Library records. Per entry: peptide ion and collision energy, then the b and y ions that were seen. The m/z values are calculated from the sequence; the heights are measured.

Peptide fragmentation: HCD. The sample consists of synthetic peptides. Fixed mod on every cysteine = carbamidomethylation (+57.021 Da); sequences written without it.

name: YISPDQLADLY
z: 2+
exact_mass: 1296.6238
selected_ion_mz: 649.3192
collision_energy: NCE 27
mz: [182.081,277.155,295.165,364.187,410.192,481.229,594.313,704.325,817.409,888.446,934.452,1003.473,1021.484,1116.557]
intensity: [869,130,290,110,30,30,70,230,190,120,50,999,60,280]
ann: ["y1+","b2+","y2+","b3+","y3+","y4+","y5+","b6+","b7+","b8+","y8+","b9+","y9+","b10+"]

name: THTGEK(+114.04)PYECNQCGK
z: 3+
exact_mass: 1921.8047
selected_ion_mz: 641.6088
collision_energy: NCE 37
mz: [147.113,204.134,239.114,340.162,364.165,384.685,397.183,492.223,526.226,578.232,606.266,699.300,766.297,768.363,895.340,1058.403,1155.456]
intensity: [60,170,999,190,360,40,40,70,180,120,180,30,440,140,380,210,500]
ann: ["y1+","y2+","b2+","b3+","y3+","b6++","b4+","y4+","b5+","y9++","y5+","y10++","y6+","b6+","y7+","y8+","y9+"]

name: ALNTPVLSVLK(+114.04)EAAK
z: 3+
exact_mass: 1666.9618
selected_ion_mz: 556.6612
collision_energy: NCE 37
mz: [147.113,185.128,218.150,289.187,299.171,387.229,400.219,418.230,436.764,480.280,497.272,536.822,586.356,596.340,625.877,634.882,660.367,685.406,690.398,709.424,761.435,773.452,796.456,872.520,959.552,1072.636,1171.704,1268.757]
intensity: [200,539,180,230,160,80,240,420,30,80,30,50,20,60,40,310,809,50,20,30,50,949,20,360,999,789,200,290]
ann: ["y1+","b2+","y2+","y3+","b3+","y6++","b4+","y4+","y7++","y8++","b5+","y9++","y10++","b6+","b11++","y11++","y5+","y12++","b12++","b7+","b14++","y6+","b8+","y7+","y8+","y9+","y10+","y11+"]

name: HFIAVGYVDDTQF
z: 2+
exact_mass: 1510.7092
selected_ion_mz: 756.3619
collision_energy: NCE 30
mz: [166.086,285.135,294.145,398.219,469.256,568.324,625.346,788.409,887.477,1002.504,1117.531]
intensity: [989,360,250,210,500,529,460,999,529,270,430]
ann: ["y1+","b2+","y2+","b3+","b4+","b5+","b6+","b7+","b8+","b9+","b10+"]

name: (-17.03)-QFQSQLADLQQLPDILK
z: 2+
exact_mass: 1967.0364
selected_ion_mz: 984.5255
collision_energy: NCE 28
mz: [147.113,259.108,260.197,387.166,474.198,585.361,602.257,698.445,715.341,786.378,826.503,855.475,954.562,1014.489,1067.646,1182.673,1253.710,1270.606,1366.794,1383.690]
intensity: [130,50,180,689,250,999,320,300,559,220,100,50,200,110,150,519,679,80,420,190]
ann: ["y1+","b2+","y2+","b3+","b4+","y5+","b5+","y6+","b6+","b7+","y7+","y15++","y8+","b9+","y9+","y10+","y11+","b11+","y12+","b12+"]

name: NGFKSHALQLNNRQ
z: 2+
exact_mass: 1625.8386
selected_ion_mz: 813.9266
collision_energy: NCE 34
mz: [147.076,172.072,319.140,531.263,534.267,547.297,590.813,644.347,654.860,728.394,772.406,885.490,956.527,1093.586,1180.618,1210.633]
intensity: [999,284,358,259,173,185,136,259,148,160,518,530,555,604,888,173]
ann: ["y1+","b2+","b3+","y4+","b5+","y9++","y10++","y5+","y11++","y12++","y6+","y7+","y8+","y9+","y10+","b11+"]

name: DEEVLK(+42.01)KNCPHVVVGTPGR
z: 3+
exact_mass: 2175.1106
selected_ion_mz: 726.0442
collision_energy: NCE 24
mz: [245.077,329.193,374.119,430.241,473.188,487.262,509.793,589.809,646.830,685.399,696.832,710.878,746.367,756.377,784.468,795.930,845.435,852.472,902.007,924.470,966.528,1018.579,1158.546]
intensity: [250,70,470,60,450,260,230,130,360,819,699,809,789,200,310,999,230,809,220,50,80,60,60]
ann: ["b2+","y3+","b3+","y4+","b4+","y5+","y10++","y11++","y12++","y7+","b11++","y13++","b12++","b6+","y8+","y14++","b14++","y15++","y16++","b16++","y17++","y10+","b9+"]